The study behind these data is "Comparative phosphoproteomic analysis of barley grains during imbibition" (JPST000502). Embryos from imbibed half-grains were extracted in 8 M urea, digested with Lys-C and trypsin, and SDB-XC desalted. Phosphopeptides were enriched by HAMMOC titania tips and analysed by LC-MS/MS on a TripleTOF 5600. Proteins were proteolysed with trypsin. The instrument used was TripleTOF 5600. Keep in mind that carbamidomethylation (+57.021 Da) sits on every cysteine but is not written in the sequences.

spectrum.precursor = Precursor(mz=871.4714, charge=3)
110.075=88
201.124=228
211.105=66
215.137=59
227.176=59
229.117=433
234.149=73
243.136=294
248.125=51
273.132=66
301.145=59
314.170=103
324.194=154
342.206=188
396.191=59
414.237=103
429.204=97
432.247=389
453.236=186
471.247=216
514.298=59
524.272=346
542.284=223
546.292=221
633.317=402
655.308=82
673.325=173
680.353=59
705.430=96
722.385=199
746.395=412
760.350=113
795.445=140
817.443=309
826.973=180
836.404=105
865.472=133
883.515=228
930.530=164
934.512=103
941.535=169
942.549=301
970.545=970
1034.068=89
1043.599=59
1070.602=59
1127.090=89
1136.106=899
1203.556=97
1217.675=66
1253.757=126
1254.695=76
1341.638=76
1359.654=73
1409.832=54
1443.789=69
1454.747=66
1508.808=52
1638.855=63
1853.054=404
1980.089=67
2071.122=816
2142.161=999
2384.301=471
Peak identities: 2142.161 y20; 970.545 y18²⁺; 1136.106 y21²⁺; 2071.122 y19; 2384.301 y22; 229.117 b2; 746.395 y7; 1853.054 y17; 633.317 y6; 432.247 y4; 524.272 b5-H2O; 817.443 y8; 243.136 internal-IE; 201.124 a2; 883.515 y16²⁺; 542.284 b5; 546.292 y5; 471.247 b4; 342.206 b3; 453.236 b4-H2O; 826.973 y15²⁺; 673.325 b6; 930.530 y9; 324.194 b3-H2O; 865.472 precursor-H2O³⁺; 1253.757 y12; 760.350 b7; 414.237 y4-H2O; 314.170 internal-IEA; 1203.556 b11; 705.430 y13²⁺; 1034.068 b19²⁺; 1127.090 y21-H2O²⁺; 655.308 b6-H2O; 1341.638 b12-H2O; 234.149 y2; 1359.654 b12; 1980.089 b18; 211.105 b2-H2O; 215.137 internal-IE-CO; 227.176 internal-II; 1043.599 y10; 1409.832 y13
Peptide call: EVIEAMSSINERPIILALSNPTSK, 99%
Modifications: none; Share of listed intensity explained: 84%; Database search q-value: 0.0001; Precursor neutral mass: 2611.392 Da; Order not fixed by the main ion series: E1-V2, N10-E11, P13-I14, P21-T22, S23-K24